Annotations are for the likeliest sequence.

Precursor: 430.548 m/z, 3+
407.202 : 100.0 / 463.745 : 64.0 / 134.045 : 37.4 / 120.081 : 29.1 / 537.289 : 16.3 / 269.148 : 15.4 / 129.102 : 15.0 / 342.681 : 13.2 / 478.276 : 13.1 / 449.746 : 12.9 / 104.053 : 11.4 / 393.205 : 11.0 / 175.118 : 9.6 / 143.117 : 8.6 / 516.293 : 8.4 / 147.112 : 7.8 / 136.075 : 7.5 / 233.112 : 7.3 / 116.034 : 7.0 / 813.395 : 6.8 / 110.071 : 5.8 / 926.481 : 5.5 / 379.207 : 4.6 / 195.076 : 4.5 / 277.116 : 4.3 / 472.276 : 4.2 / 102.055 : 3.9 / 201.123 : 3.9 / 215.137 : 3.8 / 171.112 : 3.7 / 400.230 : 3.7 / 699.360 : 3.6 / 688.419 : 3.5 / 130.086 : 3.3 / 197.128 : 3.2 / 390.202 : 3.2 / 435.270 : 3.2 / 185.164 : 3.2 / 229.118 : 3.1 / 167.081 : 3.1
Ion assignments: 134.045 = y1, 233.112 = y2, 400.230 = b4, 537.289 = b5, 269.148 = b5 2+, 342.681 = b6 2+, 813.395 = b7, 407.202 = b7 2+, 926.481 = b8, 463.745 = b8 2+, 116.034 = y1-H2O, 277.116 = internal-FE, 390.202 = internal-FEL, 102.055 = immonium E, 104.053 = immonium M, 110.071 = immonium H, 120.081 = immonium F
Likeliest peptide: RGSVHFELMVD, very strong, 99%
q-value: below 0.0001
Source protein: Sodium/potassium-transporting ATPase subunit beta-2 (100120521, A0A7M7G561)
Organism: Nasonia vitripennis
Observed mass: 1288.622 Da
Order not shown by the fragments: R1-V4

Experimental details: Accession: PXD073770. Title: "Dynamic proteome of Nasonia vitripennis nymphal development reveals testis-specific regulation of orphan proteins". The sample was taken from Nasonia vitripennis. The protease here was trypsin. Which instrument? Q Exactive HF.